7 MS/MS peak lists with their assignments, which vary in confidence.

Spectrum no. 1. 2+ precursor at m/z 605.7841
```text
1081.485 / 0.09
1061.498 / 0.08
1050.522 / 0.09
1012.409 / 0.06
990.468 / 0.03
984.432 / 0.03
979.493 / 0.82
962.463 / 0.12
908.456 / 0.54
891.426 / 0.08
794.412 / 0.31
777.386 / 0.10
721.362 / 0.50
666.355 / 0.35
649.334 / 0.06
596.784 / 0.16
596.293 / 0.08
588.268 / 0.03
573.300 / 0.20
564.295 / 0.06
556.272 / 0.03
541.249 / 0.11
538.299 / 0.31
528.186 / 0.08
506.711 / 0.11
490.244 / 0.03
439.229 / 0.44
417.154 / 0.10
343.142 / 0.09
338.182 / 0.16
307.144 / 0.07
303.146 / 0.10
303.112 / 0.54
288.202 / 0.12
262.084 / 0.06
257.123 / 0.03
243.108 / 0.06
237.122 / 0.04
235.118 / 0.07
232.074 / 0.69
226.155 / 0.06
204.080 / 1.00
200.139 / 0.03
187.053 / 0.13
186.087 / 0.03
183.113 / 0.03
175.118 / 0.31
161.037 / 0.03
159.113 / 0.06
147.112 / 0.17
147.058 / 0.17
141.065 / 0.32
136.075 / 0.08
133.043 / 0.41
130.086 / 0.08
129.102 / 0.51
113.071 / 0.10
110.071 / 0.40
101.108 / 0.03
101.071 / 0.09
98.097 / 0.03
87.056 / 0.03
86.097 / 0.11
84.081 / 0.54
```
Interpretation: C[+57.0215]AANQQVTYR (confidence 0.99)
Residues whose order the peaks leave open: none
Ions assigned:
| m/z | ion |
|---|---|
| 175.12 | y(1) |
| 338.18 | y(2) |
| 439.23 | y(3) |
| 538.30 | y(4) |
| 666.36 | y(5) |
| 794.41 | y(6) |
| 908.46 | y(7) |
| 979.49 | y(8) |
| 1050.52 | y(9) |
| 232.07 | b(2) |
| 303.11 | b(3) |
| 417.15 | b(4) |
| 649.33 | y(5)-NH3 |
| 777.39 | y(6)-NH3 |
| 891.43 | y(7)-NH3 |
| 962.46 | y(8)-NH3 |
| 528.19 | b(5)-NH3 |
| 133.04 | a(1) |
| 204.08 | a(2) |
| 596.78 | precursor-H2O++ |
| 186.09 | internal AN |
| 243.11 | internal NQ |
| 257.12 | internal QQ |
| 87.06 | N immonium |
| 101.07 | Q immonium |
| 136.08 | Y immonium |

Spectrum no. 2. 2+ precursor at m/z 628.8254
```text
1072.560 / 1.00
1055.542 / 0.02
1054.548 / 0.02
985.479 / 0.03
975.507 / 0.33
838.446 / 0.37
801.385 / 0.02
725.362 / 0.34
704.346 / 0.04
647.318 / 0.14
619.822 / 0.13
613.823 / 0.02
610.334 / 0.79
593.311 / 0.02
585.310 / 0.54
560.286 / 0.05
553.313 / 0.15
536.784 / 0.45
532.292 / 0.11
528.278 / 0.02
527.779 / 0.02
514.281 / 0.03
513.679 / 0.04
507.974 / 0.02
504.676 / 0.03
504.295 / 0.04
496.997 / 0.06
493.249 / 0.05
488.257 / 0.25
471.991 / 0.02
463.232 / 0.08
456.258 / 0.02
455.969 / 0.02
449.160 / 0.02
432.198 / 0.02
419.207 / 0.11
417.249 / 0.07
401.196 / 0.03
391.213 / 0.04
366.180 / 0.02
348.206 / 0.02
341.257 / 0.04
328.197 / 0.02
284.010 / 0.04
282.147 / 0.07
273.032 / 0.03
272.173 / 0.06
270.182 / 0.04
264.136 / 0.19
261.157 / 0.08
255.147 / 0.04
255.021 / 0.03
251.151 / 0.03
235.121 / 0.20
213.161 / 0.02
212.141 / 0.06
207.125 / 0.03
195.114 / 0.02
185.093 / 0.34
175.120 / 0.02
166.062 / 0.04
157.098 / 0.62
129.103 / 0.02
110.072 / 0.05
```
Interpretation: SPPHLDGPPSPR (confidence 0.99)
Residues whose order the peaks leave open: P9-S10
Ions assigned:
| m/z | ion |
|---|---|
| 175.12 | y(1) |
| 272.17 | y(2) |
| 456.26 | y(4) |
| 553.31 | y(5) |
| 610.33 | y(6) |
| 725.36 | y(7) |
| 838.45 | y(8) |
| 975.51 | y(9) |
| 488.26 | y(9)++ |
| 1072.56 | y(10) |
| 536.78 | y(10)++ |
| 585.31 | y(11)++ |
| 185.09 | b(2) |
| 282.15 | b(3) |
| 419.21 | b(4) |
| 532.29 | b(5) |
| 647.32 | b(6) |
| 704.35 | b(7) |
| 401.20 | b(8)++ |
| 985.48 | b(10) |
| 255.15 | y(2)-NH3 |
| 593.31 | y(6)-NH3 |
| 1054.55 | y(10)-H2O |
| 1055.54 | y(10)-NH3 |
| 527.78 | y(10)-H2O++ |
| 264.14 | b(3)-H2O |
| 514.28 | b(5)-H2O |
| 157.10 | a(2) |
| 391.21 | a(4) |
| 504.30 | a(5) |
| 619.82 | precursor-H2O++ |
| 195.11 | internal PP |
| 207.13 | internal PH-CO |
| 235.12 | internal PH |
| 251.15 | internal HL |
| 348.21 | internal PHL |
| 366.18 | internal HLD |
| 463.23 | internal PHLD |
| 560.29 | internal PPHLD |
| 110.07 | H immonium |
| 528.28 | y(10)-H2O++ 13C |

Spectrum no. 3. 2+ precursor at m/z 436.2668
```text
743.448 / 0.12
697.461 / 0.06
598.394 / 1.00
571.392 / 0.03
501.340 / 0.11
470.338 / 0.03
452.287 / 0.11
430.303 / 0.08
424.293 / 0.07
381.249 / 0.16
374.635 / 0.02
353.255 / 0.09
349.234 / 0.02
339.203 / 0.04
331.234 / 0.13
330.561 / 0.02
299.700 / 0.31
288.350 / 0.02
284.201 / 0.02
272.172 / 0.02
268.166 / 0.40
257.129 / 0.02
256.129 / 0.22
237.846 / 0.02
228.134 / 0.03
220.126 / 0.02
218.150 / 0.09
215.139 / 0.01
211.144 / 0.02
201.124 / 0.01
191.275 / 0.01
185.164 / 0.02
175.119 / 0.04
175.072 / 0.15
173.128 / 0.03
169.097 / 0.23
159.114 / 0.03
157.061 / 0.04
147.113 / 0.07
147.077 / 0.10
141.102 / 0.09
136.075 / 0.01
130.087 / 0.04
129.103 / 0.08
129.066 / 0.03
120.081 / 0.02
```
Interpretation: SSVPAVIAK (confidence 0.99)
Residues whose order the peaks leave open: none
Ions assigned:
| m/z | ion |
|---|---|
| 147.11 | y(1) |
| 218.15 | y(2) |
| 331.23 | y(3) |
| 430.30 | y(4) |
| 501.34 | y(5) |
| 598.39 | y(6) |
| 299.70 | y(6)++ |
| 697.46 | y(7) |
| 349.23 | y(7)++ |
| 175.07 | b(2) |
| 129.10 | y(1)-H2O |
| 130.09 | y(1)-NH3 |
| 201.12 | y(2)-NH3 |
| 157.06 | b(2)-H2O |
| 256.13 | b(3)-H2O |
| 147.08 | a(2) |
| 141.10 | internal PA-CO |
| 169.10 | internal PA |
| 268.17 | internal VPA |
| 381.25 | internal PAVI |
| 452.29 | internal PAVIA |

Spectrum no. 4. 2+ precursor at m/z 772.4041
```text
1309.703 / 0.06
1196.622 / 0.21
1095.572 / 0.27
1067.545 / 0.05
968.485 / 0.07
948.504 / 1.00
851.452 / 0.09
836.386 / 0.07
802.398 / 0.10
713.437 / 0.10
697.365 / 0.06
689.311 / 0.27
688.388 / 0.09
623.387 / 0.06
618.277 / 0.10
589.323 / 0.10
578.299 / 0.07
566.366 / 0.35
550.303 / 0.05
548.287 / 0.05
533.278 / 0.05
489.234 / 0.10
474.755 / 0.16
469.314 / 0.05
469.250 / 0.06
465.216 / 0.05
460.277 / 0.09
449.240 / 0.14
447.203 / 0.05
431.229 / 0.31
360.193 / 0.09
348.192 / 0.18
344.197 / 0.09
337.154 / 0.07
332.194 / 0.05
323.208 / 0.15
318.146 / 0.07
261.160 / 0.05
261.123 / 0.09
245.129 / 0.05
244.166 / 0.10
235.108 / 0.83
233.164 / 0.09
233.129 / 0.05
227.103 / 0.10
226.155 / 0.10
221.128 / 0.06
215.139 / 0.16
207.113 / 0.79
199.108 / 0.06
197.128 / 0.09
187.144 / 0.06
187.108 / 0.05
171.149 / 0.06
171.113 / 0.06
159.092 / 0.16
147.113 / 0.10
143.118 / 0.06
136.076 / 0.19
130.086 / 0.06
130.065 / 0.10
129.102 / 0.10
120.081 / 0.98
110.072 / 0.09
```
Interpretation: SFLTFPYVEEAIK (confidence 0.99)
Residues whose order the peaks leave open: S1-F2, E10-I12
Ions assigned:
| m/z | ion |
|---|---|
| 147.11 | y(1) |
| 460.28 | y(4) |
| 589.32 | y(5) |
| 688.39 | y(6) |
| 851.45 | y(7) |
| 948.50 | y(8) |
| 474.76 | y(8)++ |
| 1095.57 | y(9) |
| 548.29 | y(9)++ |
| 1196.62 | y(10) |
| 1309.70 | y(11) |
| 235.11 | b(2) |
| 348.19 | b(3) |
| 449.24 | b(4) |
| 129.10 | y(1)-H2O |
| 130.09 | y(1)-NH3 |
| 431.23 | b(4)-H2O |
| 578.30 | b(5)-H2O |
| 207.11 | a(2) |
| 187.14 | internal LT-CO |
| 197.13 | internal LT-H2O |
| 215.14 | internal LT |
| 233.13 | internal PY-CO |
| 233.16 | internal FL-CO |
| 245.13 | internal FP |
| 261.12 | internal PY |
| 261.16 | internal FL |
| 360.19 | internal PYV |
| 489.23 | internal PYVE |
| 618.28 | internal PYVEE |
| 689.31 | internal PYVEEA |
| 120.08 | F immonium |
| 136.08 | Y immonium |

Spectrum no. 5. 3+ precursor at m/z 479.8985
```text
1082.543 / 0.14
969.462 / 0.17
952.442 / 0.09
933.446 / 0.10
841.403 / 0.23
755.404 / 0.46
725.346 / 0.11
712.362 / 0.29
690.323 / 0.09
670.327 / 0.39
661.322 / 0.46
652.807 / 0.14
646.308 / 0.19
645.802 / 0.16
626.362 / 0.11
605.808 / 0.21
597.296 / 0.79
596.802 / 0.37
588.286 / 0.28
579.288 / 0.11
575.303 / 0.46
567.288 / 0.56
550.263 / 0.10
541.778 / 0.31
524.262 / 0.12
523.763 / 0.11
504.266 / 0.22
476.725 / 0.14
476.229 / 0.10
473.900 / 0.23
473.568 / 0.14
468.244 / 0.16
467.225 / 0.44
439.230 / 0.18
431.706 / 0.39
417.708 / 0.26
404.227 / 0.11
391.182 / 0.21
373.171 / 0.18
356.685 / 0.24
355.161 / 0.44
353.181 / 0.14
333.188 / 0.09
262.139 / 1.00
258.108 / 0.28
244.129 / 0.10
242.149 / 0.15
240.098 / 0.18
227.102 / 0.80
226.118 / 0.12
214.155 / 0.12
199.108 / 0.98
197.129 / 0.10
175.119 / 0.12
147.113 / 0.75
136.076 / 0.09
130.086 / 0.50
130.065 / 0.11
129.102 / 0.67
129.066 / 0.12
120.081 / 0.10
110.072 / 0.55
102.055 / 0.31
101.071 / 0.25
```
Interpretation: PEQLQEHAIEDK as its M+1 isotope (confidence 0.90)
Residues whose order the peaks leave open: none
Ions assigned:
| m/z | ion |
|---|---|
| 147.11 | y(1) |
| 262.14 | y(2) |
| 391.18 | y(3) |
| 504.27 | y(4) |
| 575.30 | y(5) |
| 712.36 | y(6) |
| 356.69 | y(6)++ |
| 841.40 | y(7) |
| 969.46 | y(8) |
| 1082.54 | y(9) |
| 541.78 | y(9)++ |
| 605.81 | y(10)++ |
| 670.33 | y(11)++ |
| 227.10 | b(2) |
| 355.16 | b(3) |
| 468.24 | b(4) |
| 725.35 | b(6) |
| 431.71 | b(7)++ |
| 933.45 | b(8) |
| 467.23 | b(8)++ |
| 523.76 | b(9)++ |
| 588.29 | b(10)++ |
| 645.80 | b(11)++ |
| 129.10 | y(1)-H2O |
| 130.09 | y(1)-NH3 |
| 244.13 | y(2)-H2O |
| 373.17 | y(3)-H2O |
| 952.44 | y(8)-NH3 |
| 476.23 | y(8)-H2O++ |
| 476.73 | y(8)-NH3++ |
| 596.80 | y(10)-H2O++ |
| 597.30 | y(10)-NH3++ |
| 661.32 | y(11)-H2O++ |
| 199.11 | a(2) |
| 473.57 | precursor-H2O+++ |
| 473.90 | precursor-NH3+++ |
| 214.16 | internal QL-CO |
| 240.10 | internal EQ-H2O |
| 242.15 | internal QL |
| 258.11 | internal EQ |
| 101.07 | Q immonium |
| 102.06 | E immonium |
| 110.07 | H immonium |
| 524.26 | b(9)++ 13C |
| 646.31 | b(11)++ 13C |

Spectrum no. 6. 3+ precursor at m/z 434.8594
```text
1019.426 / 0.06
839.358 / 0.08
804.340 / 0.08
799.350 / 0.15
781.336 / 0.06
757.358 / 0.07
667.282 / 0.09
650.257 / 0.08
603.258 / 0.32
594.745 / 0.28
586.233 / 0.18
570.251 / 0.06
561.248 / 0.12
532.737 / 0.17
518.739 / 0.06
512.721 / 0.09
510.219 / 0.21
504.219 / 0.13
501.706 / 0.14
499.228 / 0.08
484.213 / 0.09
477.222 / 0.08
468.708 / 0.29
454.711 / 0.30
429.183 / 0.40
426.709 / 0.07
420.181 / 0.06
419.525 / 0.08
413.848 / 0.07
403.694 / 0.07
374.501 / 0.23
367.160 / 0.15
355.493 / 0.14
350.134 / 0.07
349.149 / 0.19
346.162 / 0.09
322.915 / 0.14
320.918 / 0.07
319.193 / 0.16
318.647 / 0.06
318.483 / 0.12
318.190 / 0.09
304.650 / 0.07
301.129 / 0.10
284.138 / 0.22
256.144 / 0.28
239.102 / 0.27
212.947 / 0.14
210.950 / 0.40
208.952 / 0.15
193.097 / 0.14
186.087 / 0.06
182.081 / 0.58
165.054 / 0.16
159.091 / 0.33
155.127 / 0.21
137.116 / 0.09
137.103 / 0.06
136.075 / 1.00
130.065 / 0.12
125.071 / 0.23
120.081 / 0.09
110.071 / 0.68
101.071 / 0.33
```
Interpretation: PWSQHYHQGY (confidence 0.99)
Residues whose order the peaks leave open: S3-Q4
Ions assigned:
| m/z | ion |
|---|---|
| 182.08 | y(1) |
| 239.10 | y(2) |
| 367.16 | y(3) |
| 504.22 | y(4) |
| 667.28 | y(5) |
| 804.34 | y(6) |
| 1019.43 | y(8) |
| 510.22 | y(8)++ |
| 603.26 | y(9)++ |
| 284.14 | b(2) |
| 499.23 | b(4) |
| 318.65 | b(5)++ |
| 799.35 | b(6) |
| 468.71 | b(7)++ |
| 532.74 | b(8)++ |
| 561.25 | b(9)++ |
| 349.15 | y(3)-H2O |
| 350.13 | y(3)-NH3 |
| 650.26 | y(5)-NH3 |
| 501.71 | y(8)-NH3++ |
| 594.75 | y(9)-NH3++ |
| 781.34 | b(6)-H2O |
| 256.14 | a(2) |
| 429.18 | precursor-NH3+++ |
| 186.09 | internal QG |
| 301.13 | internal HY |
| 101.07 | Q immonium |
| 110.07 | H immonium |
| 136.08 | Y immonium |
| 159.09 | W immonium |

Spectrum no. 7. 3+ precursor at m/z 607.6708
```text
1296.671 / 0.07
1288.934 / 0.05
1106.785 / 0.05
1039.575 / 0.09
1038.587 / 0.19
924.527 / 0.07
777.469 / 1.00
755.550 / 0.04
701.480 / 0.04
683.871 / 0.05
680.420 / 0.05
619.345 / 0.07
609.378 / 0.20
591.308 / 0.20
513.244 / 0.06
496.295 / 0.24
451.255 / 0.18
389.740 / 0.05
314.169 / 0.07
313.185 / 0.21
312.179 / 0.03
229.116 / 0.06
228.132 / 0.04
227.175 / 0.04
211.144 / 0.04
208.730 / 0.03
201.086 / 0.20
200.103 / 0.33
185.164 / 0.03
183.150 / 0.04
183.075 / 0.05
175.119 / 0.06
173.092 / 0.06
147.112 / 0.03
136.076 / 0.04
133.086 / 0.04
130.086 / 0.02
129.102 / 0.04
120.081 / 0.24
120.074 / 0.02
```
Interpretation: AQLLVEQ[+0.9840]NFPAIAIHR (confidence 0.50) or AQLLVEQN[+0.9840]FPAIAIHR (confidence 0.45)
The doubt is over which residue is modified.
Ions assigned for the first candidate:
| m/z | ion |
|---|---|
| 175.12 | y(1) |
| 312.18 | y(2) |
| 496.30 | y(4) |
| 609.38 | y(5) |
| 680.42 | y(6) |
| 777.47 | y(7) |
| 924.53 | y(8) |
| 1038.59 | y(9) |
| 1296.67 | y(11) |
| 200.10 | b(2) |
| 313.19 | b(3) |
| 183.08 | b(2)-NH3 |
| 227.18 | internal LL |
| 229.12 | internal VE |
| 120.08 | F immonium |

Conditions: The sample is from Homo sapiens. Spectra were acquired by HCD fragmentation.